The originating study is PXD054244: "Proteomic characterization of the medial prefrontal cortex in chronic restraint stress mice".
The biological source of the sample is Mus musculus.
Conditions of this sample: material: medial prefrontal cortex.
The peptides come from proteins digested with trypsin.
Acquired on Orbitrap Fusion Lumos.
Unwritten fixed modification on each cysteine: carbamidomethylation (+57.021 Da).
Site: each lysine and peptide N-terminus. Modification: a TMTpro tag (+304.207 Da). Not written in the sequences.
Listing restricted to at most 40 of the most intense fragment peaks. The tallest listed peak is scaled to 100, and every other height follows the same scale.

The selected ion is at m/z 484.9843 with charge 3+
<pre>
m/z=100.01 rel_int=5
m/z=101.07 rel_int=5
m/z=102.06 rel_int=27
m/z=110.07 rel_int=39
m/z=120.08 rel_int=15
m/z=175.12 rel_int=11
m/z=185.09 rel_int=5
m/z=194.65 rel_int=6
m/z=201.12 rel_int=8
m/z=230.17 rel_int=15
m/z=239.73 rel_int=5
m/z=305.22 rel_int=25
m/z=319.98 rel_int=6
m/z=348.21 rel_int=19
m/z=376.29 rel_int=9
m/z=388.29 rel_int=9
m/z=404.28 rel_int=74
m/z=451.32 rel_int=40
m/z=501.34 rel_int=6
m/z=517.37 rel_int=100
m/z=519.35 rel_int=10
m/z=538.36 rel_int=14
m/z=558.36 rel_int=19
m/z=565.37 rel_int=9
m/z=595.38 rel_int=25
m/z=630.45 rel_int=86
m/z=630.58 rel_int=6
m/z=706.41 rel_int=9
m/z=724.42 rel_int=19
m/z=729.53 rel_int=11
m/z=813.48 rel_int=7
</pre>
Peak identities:
  102.06 E immonium
  305.22 whole tag
  376.29 a1
  404.28 b1
  451.32 y1
  517.37 b2
  538.36 y2
  595.38 y3
  630.45 b3
  706.41 y4-H2O
  724.42 y4
  729.53 b4
Matches:
- VILVEGSK [0.99]
PTMs: only the fixed ones | Chemical formula: C54[13C]14H119N11[15N]4O18 | Calculated monoisotopic mass: 1451.9209 Da | Precursor error: +7.0 ppm | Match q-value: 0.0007 | Protein's organism: Mus musculus | Measured neutral mass: 1451.931 Da | Order taken from the database: none